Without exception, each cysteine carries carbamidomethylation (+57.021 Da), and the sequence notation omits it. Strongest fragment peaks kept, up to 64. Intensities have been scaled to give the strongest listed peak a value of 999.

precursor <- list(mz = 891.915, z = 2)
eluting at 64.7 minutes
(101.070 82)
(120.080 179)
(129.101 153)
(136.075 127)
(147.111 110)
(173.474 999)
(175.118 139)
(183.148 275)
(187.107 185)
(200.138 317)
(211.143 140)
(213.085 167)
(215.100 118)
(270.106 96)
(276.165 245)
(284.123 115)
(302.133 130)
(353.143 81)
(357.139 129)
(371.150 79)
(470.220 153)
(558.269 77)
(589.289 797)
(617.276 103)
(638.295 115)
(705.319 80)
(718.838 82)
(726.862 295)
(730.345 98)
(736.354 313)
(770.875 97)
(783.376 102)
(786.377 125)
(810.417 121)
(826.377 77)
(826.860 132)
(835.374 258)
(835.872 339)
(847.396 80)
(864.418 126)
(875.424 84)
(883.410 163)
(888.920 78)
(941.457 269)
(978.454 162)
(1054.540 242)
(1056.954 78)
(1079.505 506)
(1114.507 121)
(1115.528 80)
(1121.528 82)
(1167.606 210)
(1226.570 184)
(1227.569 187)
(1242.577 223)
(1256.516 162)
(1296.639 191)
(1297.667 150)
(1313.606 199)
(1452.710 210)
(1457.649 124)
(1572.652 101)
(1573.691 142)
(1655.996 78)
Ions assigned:
175.118,y1 +R
276.165,y2 +T
589.289,y5 +PSE
736.354,y6 +F
864.418,y7 +Q
978.454,y8 +N
1079.505,y9 +T
1226.570,y10 +F
1313.606,y11 +S
1457.649,y13 +GS
835.374,y15++ +PD
211.143,b2 +LP
470.220,b5 +DGS
847.396,y7-NH3
826.860,y15-NH3++
183.148,a2
883.410,precursor-NH3++
270.106,int. PDG
357.139,int. PDGS
101.070,imm. Q
120.080,imm. F
835.872,y15++ isotope
1227.569,y10 isotope
Proposed sequence: LPDGSSFTNQFPSETR
Estimated probability: 99%
Close rivals: none in contention
Calculated mass: 1781.8220 Da
Matched intensity: 44%
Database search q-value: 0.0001
Precursor neutral mass: 1781.815 Da

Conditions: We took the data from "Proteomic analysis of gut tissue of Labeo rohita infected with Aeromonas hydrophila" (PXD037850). Taxon: Labeo rohita. Experimental condition: material: intestine tissue; treatment: vehicle (PBS injection); time: 48 hours post infection. The digest was prepared with trypsin. The measurements used Orbitrap Fusion as the mass spectrometer and HCD for fragmentation.